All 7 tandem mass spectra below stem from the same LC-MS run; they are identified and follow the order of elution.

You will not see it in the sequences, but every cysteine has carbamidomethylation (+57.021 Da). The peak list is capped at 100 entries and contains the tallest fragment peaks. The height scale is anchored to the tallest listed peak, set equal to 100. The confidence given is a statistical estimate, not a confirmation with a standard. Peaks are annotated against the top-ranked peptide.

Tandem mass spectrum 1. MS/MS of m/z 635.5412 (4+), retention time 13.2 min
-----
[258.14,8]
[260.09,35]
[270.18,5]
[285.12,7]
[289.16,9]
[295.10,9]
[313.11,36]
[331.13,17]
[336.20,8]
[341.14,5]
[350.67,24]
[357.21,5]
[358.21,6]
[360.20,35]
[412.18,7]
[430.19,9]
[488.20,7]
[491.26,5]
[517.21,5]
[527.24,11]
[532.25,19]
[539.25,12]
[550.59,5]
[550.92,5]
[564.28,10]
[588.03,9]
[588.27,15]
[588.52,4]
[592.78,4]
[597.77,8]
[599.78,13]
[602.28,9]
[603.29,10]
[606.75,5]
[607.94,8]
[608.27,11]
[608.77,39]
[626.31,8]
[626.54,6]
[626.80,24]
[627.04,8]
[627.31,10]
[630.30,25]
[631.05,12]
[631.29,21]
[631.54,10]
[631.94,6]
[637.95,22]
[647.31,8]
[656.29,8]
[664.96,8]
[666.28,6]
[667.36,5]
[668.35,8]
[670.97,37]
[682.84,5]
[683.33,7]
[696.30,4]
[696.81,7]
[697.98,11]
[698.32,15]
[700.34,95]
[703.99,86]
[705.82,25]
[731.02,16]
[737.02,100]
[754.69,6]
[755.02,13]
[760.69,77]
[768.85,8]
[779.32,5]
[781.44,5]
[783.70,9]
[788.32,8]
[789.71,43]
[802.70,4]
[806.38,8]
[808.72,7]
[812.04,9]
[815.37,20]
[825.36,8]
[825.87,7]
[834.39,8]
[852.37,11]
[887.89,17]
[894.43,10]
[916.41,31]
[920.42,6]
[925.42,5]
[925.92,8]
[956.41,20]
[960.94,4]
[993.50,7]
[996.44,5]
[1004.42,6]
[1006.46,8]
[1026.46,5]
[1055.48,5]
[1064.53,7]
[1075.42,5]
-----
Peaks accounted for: 289.16 = y3 +GGR, 360.20 = y4 +A, 532.25 = y6 +GD, 603.29 = y7 +A, 700.34 = y8 +P, 350.67 = y8++, 815.37 = y9 +D, 916.41 = y10 +T, 527.24 = y11++ +H, 608.77 = y12++ +Y, 666.28 = y13++ +D, 788.32 = y15++ +ED, 852.37 = y16++ +K, 887.89 = y17++ +A, 956.41 = y18++ +H, 637.95 = y18+++, 670.97 = y19+++ +V, 1055.48 = y20++ +V, 703.99 = y20+++, 737.02 = y21+++ +V, 760.69 = y22+++ +A, 789.71 = y23+++ +S, 808.72 = y24+++ +G, 260.09 = b3 +DGS, 331.13 = b4 +A, 430.19 = b5 +V, 920.42 = b17++, 779.32 = y15-H2O++, 313.11 = b4-H2O, 412.18 = b5-H2O, 631.29 = p-NH3++++, 258.14 = internal-KE, 270.18 = internal-AVV, 336.20 = internal-VVH, 341.14 = internal-DPAG, 357.21 = internal-SAVV, 488.20 = internal-KEDD, 517.21 = internal-DYHT, 631.54 = p-NH3++++ M+1
Peptide call: DGSAVVVHAKEDDYHTDPAGDAGGR (99%)

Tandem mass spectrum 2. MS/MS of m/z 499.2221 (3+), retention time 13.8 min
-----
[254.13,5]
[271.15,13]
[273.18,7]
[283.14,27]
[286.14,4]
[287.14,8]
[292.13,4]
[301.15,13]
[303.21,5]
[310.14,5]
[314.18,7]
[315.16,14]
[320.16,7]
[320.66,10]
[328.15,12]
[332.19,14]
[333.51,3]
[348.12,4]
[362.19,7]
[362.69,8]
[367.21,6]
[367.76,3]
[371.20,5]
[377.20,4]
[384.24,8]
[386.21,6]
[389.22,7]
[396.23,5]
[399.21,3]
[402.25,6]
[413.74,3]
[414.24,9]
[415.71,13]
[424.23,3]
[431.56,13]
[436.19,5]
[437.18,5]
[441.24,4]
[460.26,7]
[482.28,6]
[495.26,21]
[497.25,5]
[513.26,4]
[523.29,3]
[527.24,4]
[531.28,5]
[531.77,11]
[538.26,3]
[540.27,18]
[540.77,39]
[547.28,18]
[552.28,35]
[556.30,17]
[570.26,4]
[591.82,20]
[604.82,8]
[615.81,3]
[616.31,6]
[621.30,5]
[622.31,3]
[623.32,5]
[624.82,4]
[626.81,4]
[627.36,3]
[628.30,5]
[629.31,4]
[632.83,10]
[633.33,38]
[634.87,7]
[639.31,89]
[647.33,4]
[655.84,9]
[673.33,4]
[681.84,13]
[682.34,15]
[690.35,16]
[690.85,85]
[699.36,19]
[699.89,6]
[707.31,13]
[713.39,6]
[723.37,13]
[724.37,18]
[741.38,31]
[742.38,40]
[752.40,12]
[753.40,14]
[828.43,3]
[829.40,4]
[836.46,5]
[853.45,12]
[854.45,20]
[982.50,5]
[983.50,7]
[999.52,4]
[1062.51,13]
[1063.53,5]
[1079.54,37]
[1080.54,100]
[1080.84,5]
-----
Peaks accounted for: 332.19 = y3 +NAK, 389.22 = y4 +G, 460.26 = y5 +A, 547.28 = y6 +S, 707.31 = y7 +C, 348.12 = b3 +MSE, 314.18 = y3-H2O, 315.16 = y3-NH3
Peptide call: MSELEQACSAGNAK (90%)
Another precursor seems to contribute: LDGKPETLSGYQGK/3 at m/z 498.26, with 286.14 = b3, 414.24 = b4, 495.26 = y4, 552.28 = y5, 639.31 = y6, 741.38 = b7, 752.40 = y7, 853.45 = y8, 1079.54 = y10

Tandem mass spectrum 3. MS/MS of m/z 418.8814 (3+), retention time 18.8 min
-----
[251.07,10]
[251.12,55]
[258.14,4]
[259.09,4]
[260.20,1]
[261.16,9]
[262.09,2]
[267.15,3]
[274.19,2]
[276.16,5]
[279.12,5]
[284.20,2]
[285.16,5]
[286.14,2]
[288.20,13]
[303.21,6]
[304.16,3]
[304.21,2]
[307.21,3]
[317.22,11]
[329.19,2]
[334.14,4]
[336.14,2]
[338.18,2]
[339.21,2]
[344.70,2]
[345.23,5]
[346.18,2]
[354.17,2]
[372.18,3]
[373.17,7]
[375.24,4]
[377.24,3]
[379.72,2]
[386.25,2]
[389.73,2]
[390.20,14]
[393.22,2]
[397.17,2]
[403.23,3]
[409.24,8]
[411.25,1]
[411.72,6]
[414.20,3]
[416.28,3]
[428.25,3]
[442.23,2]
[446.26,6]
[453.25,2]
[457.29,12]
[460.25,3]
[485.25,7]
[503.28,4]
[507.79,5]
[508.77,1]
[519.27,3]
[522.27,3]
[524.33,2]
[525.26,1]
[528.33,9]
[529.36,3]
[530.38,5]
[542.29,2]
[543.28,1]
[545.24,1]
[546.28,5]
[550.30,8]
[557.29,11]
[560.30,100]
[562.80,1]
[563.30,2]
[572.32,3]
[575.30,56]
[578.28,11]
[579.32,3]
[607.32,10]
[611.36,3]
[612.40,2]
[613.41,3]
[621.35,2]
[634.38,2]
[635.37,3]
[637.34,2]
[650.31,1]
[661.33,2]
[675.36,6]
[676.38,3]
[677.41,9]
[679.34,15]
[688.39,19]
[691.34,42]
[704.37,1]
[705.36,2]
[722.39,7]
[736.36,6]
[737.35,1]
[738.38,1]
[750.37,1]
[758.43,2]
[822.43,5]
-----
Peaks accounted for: 303.21 = y2 +RK, 457.29 = y4 +PG, 528.33 = y5 +A, 675.36 = y6 +M(+15.99), 338.18 = y6++, 822.43 = y7 +F, 411.72 = y7++, 485.25 = y8++ +F, 578.28 = y10++ +GE, 286.14 = b3 +VGE, 611.36 = y6-CH4SO, 758.43 = y7-CH4SO, 379.72 = y7-CH4SO++, 453.25 = y8-CH4SO++, 546.28 = y10-CH4SO++, 258.14 = a3
Peptide call: VGEFFM(+15.99)APGRK (90%)
Another precursor seems to contribute: FMGINEK/2 at m/z 419.71, with 276.16 = y2, 279.12 = b2, 336.14 = b3, 390.20 = y3, 503.28 = y4, 560.30 = y5, 691.34 = y6

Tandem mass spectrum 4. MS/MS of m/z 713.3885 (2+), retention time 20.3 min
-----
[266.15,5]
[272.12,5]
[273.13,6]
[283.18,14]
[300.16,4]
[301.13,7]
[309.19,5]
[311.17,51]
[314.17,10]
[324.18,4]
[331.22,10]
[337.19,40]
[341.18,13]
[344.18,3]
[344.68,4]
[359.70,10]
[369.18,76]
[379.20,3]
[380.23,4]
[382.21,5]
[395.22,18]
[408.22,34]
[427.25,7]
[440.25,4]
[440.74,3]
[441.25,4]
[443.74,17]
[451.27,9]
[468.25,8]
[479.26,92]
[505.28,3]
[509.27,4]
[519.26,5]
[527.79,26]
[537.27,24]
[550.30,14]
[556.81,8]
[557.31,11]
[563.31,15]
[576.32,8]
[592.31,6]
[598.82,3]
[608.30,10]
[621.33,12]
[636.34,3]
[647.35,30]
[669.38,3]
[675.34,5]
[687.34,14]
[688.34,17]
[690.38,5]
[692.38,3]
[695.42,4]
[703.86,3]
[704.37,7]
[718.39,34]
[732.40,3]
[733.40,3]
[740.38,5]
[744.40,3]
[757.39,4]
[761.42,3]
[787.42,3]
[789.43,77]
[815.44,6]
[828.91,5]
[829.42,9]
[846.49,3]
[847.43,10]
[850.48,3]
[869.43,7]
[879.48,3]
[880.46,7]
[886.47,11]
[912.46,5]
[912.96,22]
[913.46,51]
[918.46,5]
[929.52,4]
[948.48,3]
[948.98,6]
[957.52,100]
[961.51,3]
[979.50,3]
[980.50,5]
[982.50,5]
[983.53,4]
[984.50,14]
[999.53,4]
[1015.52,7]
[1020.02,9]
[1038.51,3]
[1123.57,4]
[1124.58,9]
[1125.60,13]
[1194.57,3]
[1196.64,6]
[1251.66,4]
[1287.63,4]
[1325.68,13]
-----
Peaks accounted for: 331.22 = y2 +RR, 557.31 = y4 +PE, 757.39 = y6 +AE, 379.20 = y6++, 999.53 = y8 +IE, 556.81 = y9++ +I, 621.33 = y10++ +E, 314.17 = b3 +ALE, 427.25 = b4 +I, 669.38 = b6 +IE, 1251.66 = b11, 740.38 = y6-NH3, 982.50 = y8-NH3, 704.37 = p-H2O++
Peptide call: ALEIIEAEPERR (90%)

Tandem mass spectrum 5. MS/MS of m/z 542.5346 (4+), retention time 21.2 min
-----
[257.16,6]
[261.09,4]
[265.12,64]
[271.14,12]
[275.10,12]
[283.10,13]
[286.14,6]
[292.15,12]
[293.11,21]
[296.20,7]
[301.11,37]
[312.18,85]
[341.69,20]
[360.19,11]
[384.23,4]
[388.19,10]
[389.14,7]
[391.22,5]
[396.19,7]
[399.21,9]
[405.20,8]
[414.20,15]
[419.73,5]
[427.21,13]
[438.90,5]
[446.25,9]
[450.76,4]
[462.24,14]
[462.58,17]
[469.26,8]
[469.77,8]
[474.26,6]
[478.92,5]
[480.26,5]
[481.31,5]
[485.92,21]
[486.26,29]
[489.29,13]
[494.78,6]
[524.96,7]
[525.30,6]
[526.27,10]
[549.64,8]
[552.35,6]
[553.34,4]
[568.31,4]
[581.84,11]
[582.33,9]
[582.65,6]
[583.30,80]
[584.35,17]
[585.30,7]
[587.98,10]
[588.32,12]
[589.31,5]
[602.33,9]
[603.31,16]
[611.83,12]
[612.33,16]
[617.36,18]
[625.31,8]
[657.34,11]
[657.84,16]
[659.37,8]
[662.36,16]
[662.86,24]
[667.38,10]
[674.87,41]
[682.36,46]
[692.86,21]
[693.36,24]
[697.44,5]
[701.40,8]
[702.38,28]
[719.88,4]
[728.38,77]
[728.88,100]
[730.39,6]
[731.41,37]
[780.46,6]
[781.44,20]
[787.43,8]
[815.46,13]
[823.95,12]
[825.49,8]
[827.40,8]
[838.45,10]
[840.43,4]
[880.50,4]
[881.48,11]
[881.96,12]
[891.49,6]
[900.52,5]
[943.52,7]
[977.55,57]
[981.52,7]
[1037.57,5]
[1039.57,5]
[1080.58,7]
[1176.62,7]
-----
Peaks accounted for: 312.18 = y2 +HR, 427.21 = y3 +D, 526.27 = y4 +V, 583.30 = y5 +G, 292.15 = y5++, 682.36 = y6 +V, 341.69 = y6++, 781.44 = y7 +V, 391.22 = y7++, 880.50 = y8 +V, 977.55 = y9 +P, 581.84 = y11++ +GK, 617.36 = y12++ +A, 674.87 = y13++ +D, 731.41 = y14++ +L, 823.95 = y16++ +GQ, 549.64 = y16+++, 587.98 = y17+++ +D, 293.11 = b2 +EY, 275.10 = b2-H2O, 388.19 = b3-H2O, 265.12 = a2, 257.16 = internal-AGK, 286.14 = internal-IDG, 296.20 = internal-PVV, 301.11 = internal-DGQ, 414.20 = internal-IDGQ
Peptide call: EYIDGQLDAGKPVVVGVDHR (99%)
Another precursor seems to contribute: AAGAIVEEIGR/2 at m/z 543.30, with 271.14 = b4, 384.23 = b5, 603.31 = y5, 612.33 = b7, 702.38 = y6, 815.46 = y7, 943.52 = y9

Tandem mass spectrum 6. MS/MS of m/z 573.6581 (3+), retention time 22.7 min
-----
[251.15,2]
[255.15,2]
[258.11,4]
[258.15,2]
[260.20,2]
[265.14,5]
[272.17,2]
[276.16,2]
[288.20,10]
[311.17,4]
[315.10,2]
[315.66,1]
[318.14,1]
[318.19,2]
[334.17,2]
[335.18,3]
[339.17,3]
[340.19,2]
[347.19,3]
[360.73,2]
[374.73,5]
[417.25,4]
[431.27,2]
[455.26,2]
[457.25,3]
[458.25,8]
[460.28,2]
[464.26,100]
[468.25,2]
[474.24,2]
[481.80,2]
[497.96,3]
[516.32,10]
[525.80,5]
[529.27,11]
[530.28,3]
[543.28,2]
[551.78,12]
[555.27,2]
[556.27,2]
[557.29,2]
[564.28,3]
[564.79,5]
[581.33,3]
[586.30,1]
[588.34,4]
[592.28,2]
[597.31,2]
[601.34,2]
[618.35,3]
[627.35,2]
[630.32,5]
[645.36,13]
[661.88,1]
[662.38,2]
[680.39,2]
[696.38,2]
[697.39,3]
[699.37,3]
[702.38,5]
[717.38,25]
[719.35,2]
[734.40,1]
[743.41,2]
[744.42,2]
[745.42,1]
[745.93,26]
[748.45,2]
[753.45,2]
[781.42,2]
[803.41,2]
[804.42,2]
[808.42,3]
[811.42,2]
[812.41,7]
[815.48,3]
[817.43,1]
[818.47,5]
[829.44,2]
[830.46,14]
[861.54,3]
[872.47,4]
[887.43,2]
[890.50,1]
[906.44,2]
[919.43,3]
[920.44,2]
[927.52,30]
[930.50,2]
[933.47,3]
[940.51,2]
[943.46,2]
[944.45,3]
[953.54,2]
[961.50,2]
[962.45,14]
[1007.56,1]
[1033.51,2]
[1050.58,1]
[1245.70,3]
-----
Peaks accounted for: 529.27 = y5, 265.14 = y5++, 630.32 = y6 +T, 315.66 = y6++, 743.41 = y7 +L, 953.54 = y9 +PL, 661.88 = y12++ +NRV, 745.93 = y14++ +PA
Peptide call: VEPANRVPLLTPADAR (90%)
Another precursor seems to contribute: GYPIEQLAEK/2 at m/z 574.30, with 318.14 = b3, 460.28 = y4, 588.34 = y5, 717.38 = y6, 830.46 = y7, 927.52 = y8

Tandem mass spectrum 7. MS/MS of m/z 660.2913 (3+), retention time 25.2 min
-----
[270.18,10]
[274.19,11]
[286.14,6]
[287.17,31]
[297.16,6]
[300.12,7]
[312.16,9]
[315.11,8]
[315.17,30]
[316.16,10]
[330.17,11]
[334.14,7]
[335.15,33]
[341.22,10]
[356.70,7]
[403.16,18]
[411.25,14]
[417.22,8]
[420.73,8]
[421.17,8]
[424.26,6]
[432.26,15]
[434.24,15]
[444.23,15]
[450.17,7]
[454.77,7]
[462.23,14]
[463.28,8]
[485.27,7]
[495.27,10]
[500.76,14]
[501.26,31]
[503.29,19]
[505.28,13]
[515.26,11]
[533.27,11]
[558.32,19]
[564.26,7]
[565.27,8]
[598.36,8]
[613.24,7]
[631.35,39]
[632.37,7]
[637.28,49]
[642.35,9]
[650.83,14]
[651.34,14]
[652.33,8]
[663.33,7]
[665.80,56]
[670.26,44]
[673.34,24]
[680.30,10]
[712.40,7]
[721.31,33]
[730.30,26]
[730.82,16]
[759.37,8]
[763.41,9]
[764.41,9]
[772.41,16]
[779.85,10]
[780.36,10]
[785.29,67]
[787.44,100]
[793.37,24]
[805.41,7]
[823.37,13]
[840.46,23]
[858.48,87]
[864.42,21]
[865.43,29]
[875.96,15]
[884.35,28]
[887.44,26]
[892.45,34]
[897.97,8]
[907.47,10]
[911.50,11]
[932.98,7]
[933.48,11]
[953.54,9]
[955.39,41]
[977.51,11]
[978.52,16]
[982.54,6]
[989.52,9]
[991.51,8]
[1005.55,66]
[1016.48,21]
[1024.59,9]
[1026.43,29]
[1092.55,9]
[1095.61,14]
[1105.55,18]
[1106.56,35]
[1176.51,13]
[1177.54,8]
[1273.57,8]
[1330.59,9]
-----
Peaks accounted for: 274.19 = y2 +VR, 411.25 = y3 +H, 558.32 = y4 +F, 673.34 = y5 +D, 772.41 = y6 +V, 887.44 = y7 +D, 444.23 = y7++, 1016.48 = y8 +E, 1176.51 = y9 +C, 1273.57 = y10 +P, 637.28 = y10++, 1330.59 = y11 +G, 665.80 = y11++, 779.85 = y13++ +VE, 823.37 = y14++ +S, 334.14 = b3 +ADF, 421.17 = b4 +S, 721.31 = y12-H2O++, 403.16 = b4-H2O, 286.14 = internal-VEG, 315.11 = internal-GPC
Peptide call: ADFSVEGPCEDVDFHVR (99%)
Another precursor seems to contribute: GKALDINQLAAVDGYDCR/3 at m/z 660.33, with 335.15 = y2, 450.17 = y3, 485.27 = b5, 598.36 = b6, 613.24 = y4, 670.26 = y5, 712.40 = b7, 785.29 = y6, 840.46 = b8, 884.35 = y7, 953.54 = b9, 955.39 = y8, 1026.43 = y9, 1095.61 = b11

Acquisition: The sample was taken from Myxococcus xanthus DK 1622. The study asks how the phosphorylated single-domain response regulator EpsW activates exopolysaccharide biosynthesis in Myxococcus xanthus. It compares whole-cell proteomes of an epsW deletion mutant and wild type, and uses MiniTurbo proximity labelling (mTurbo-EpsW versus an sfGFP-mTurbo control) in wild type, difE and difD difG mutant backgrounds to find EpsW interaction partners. Recorded for this sample: strain: DK1622 background; material: cells. Proteins were subjected to digestion with trypsin. Which instrument and fragmentation? Orbitrap Exploris 480 and HCD.